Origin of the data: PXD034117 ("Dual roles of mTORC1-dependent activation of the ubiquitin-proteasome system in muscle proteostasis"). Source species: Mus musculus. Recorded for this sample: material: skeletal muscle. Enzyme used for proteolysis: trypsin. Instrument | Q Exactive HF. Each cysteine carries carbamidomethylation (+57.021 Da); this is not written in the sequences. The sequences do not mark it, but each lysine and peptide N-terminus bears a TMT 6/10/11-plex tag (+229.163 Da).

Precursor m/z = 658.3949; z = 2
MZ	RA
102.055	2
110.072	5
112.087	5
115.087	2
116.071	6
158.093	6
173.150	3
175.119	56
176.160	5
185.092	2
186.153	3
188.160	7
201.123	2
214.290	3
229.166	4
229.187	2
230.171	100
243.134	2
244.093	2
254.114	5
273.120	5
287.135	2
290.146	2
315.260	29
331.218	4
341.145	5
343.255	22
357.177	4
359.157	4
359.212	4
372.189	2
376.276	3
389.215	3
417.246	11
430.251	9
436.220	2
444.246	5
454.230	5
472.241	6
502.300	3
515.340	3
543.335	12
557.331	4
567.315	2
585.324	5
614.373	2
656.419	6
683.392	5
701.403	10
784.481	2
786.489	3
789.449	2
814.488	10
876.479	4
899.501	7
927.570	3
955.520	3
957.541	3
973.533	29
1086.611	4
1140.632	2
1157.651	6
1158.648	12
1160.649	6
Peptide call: LPSSSLLVDR
Estimated confidence: near certain, 99%
Calculated monoisotopic mass: 1314.7710 Da
Error: +3.2 ppm
Intensity explained: 64%
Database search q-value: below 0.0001
Source protein: Starch-binding domain-containing protein 1 (Stbd1, Q8C7E7)
Precursor neutral mass: 1314.775 Da
Explained peaks: 230.171 [cleaved tag], 175.119 [y1], 315.260 [a1], 973.533 [y9], 343.255 [b1], 701.403 [b5], 814.488 [b6], 158.093 [y1-NH3], 472.241 [internal PSSSL], 683.392 [b5-H2O], 273.120 [y2-NH3], 112.087 [imm(R-NH3)], 585.324 [internal PSSSLL], 359.157 [internal PSSS], 876.479 [y8], 927.570 [b7], 955.520 [y9-H2O], 786.489 [a6], 389.215 [y3], 502.300 [y4], 290.146 [y2], 614.373 [b4], 372.189 [y3-NH3], 789.449 [y7]
Probably co-isolated: EALIQDLER, charge 2, m/z 658.38; its peaks: 417.246 [y3], 430.251 [b2], 543.335 [b3], 656.419 [b4], 784.481 [b5], 899.501 [b6], 957.541 [y8]